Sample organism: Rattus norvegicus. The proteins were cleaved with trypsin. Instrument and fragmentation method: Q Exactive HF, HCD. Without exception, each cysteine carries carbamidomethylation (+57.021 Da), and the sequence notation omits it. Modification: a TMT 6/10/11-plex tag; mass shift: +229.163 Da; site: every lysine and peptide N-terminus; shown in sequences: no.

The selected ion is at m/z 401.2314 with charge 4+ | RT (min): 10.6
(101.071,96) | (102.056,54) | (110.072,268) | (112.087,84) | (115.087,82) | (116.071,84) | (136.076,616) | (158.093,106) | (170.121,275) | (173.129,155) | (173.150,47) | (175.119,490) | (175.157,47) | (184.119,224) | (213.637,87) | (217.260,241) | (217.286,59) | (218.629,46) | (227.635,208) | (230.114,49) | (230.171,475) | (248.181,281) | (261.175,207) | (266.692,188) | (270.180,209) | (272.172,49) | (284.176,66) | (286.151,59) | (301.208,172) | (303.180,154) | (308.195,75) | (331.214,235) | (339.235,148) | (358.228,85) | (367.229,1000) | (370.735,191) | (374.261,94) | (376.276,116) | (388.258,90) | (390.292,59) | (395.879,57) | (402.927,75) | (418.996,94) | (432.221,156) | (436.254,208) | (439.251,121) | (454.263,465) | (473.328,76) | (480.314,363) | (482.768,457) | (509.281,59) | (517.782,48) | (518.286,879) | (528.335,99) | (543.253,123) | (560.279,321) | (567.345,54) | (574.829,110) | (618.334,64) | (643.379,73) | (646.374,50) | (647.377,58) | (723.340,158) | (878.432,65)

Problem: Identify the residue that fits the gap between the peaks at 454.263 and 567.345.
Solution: The distance between the peaks is 113.082, which fits the residue mass of leucine or isoleucine (L/I), 113.084.

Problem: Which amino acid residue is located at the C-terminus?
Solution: It is arginine (R).

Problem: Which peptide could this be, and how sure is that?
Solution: HSLASTDEKR, 99%

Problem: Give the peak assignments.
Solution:
m/z 175.12: y1 +R
m/z 266.69: y2^2+ +K
m/z 331.21: y3^2+ +E
m/z 439.25: y5^2+ +TD
m/z 482.77: y6^2+ +S
m/z 518.29: y7^2+ +A
m/z 574.83: y8^2+ +L
m/z 367.23: b1 +H
m/z 184.12: b1^2+
m/z 454.26: b2 +S
m/z 227.64: b2^2+
m/z 567.35: b3 +L
m/z 284.18: b3^2+
m/z 158.09: y1-17
m/z 509.28: y7-18^2+
m/z 436.25: b2-18
m/z 218.63: b2-18^2+
m/z 339.24: a1
m/z 102.06: imm. E
m/z 110.07: imm. H
m/z 112.09: imm. R-17
m/z 230.17: tag ion
Probably co-isolated: HLYQEQR/3 at m/z 401.55, with y2 303.18, y3 432.22, b2 480.31, y4 560.28, b3 643.38, y5 723.34